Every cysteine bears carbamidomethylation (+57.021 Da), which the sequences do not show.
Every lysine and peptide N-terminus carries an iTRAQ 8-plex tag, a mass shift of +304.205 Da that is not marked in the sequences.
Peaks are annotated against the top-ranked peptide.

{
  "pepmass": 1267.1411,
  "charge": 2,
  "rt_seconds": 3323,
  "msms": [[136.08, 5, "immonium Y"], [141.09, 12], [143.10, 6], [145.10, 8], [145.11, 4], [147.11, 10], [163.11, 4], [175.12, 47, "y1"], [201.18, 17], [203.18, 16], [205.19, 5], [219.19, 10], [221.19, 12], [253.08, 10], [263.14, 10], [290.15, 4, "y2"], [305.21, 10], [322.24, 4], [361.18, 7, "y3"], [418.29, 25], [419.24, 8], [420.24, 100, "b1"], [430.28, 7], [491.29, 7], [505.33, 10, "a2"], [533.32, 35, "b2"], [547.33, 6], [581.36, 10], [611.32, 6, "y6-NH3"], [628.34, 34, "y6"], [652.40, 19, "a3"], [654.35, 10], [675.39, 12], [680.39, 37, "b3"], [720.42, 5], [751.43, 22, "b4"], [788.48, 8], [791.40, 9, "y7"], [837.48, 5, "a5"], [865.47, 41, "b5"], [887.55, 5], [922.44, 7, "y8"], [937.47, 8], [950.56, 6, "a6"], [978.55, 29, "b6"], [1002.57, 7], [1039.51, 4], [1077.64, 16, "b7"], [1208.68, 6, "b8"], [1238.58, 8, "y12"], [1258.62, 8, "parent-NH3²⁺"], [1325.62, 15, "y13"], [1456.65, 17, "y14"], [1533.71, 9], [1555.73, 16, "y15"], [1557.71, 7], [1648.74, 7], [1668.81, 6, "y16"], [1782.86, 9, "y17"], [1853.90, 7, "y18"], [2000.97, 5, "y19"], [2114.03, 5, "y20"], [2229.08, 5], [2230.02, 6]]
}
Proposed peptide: DLFANIVMSGGTTMYPGIADR
How sure: confident, 99%
Next best: none found
Elemental formula: C104[13C]7H177N28[15N]O34S2; Explained intensity: 65%; Bond coverage: 15 of 20; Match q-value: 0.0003; Observed mass: 2532.268 Da

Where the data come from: The sample comes from Penaeus vannamei. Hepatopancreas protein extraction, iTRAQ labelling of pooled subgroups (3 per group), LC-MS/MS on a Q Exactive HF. Conditions of this sample: material: hepatopancreas; treatment: white spot syndrome virus infection; time: 12 h post infection. Proteins were subjected to digestion with trypsin. The instrument used was Q Exactive HF.